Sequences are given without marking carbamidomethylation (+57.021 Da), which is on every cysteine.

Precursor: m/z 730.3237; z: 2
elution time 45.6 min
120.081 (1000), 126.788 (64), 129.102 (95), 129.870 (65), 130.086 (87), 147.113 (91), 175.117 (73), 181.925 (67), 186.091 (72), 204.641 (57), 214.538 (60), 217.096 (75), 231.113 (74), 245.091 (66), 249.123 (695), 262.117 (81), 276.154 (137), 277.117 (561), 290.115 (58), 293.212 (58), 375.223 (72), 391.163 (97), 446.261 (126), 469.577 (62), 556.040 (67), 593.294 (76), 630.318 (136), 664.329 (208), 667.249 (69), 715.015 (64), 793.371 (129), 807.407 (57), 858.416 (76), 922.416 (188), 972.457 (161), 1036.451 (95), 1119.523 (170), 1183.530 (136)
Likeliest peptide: FEFNEEAM(ox)AVEK [very strong, 99%]
Calculated monoisotopic mass: 1458.6337 Da; Precursor mass error: -0.6 ppm; Explained intensity: 77%; Bond coverage: 10 of 11; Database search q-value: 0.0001; From protein: Transaldolase (ASPBRDRAFT_175619, A0A1L9ULK4); Residues: 288-299; Protein's organism: Aspergillus brasiliensis; Neutral mass: 1458.633 Da
Peak labels: immonium F 120.081, y1-H2O 129.102, y1-NH3 130.086, y1 147.113, a2 249.123, int FN 262.117, y2 276.154, b2 277.117, int AM(ox)A 290.115, y3 375.223, y4 446.261, y5 593.294, y6 664.329, y7 793.371, y8-CH4SO 858.416, y8 922.416, y9-CH4SO 972.457, y9 1036.451, y10-CH4SO 1119.523, y10 1183.530

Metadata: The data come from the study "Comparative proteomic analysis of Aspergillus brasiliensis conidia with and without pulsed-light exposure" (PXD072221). Taxon: Aspergillus brasiliensis CBS 101740. Sample conditions: strain: CBS 101740; material: conidia; treatment: pulsed light; dose: 1.24 J/cm2. Digestion was done with trypsin. Mass spectrometer used: Q Exactive HF.